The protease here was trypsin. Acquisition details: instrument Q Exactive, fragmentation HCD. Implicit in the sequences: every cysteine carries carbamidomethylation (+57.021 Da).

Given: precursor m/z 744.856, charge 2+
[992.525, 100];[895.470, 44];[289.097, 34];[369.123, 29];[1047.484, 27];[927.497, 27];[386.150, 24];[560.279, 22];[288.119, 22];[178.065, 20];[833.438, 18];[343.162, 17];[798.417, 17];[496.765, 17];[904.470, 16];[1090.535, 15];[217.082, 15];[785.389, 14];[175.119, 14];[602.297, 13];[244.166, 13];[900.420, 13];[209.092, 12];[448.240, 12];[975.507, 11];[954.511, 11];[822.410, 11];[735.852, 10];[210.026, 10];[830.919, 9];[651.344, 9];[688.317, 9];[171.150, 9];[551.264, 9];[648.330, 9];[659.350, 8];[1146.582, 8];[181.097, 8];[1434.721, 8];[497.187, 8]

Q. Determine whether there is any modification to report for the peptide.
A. Negative.

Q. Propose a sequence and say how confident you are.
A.
1) INDVFDHVSDATR (confidence 99%)

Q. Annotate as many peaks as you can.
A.
mz,ion
175.12,y1
648.33,y6
785.39,y7
900.42,y8
1047.48,y9
688.32,y12^2+
343.16,b3
735.85,prec-H2O^2+